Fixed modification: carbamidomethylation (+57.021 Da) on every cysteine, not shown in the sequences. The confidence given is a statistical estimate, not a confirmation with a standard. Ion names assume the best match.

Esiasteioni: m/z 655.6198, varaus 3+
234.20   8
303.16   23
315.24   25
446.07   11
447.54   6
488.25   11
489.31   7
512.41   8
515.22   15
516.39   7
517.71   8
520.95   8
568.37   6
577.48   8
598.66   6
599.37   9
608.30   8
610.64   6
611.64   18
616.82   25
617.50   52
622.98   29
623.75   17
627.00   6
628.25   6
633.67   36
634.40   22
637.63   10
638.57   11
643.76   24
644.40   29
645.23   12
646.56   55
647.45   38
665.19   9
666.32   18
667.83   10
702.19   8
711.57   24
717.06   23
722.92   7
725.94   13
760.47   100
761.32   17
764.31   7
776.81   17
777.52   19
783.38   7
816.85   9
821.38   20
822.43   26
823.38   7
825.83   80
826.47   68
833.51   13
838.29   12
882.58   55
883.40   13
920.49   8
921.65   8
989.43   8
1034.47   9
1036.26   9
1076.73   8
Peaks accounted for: {"y2+": 303.16, "y5+": 644.40, "y8++": 512.41, "y12++": 760.47, "y13++": 825.83, "y14++": 882.58, "b3+": 315.24, "b6+": 646.56, "y12-H3PO4++": 711.57, "y14-H3PO4++": 833.51, "b6-H2O+": 628.25, "y4+ or b5-H2O+": 515.22, "y11++ or b12-H2O++": 717.06, "y5+ 13C": 645.23}
Peptide call: NSLMSLS[Phospho]EEHLEPDQR
Est. probability: 99%
Modified residues: phosphorylation on S7
Chemical formula: C77H126N23O33PS
Calculated mass: 1963.8347 Da
Explained intensity: 39%
Taxon: Mus musculus

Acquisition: Sample from Mus musculus. Recorded for this sample: run type: fraction series; material: testis; extract: phosphopeptides, SCX-IMAC enrichment; fraction: 7. Cleavage enzyme: trypsin. The measurements used LTQ Orbitrap as the mass spectrometer and CID for fragmentation. Low-resolution MS/MS; allow 0.5 m/z on fragment masses.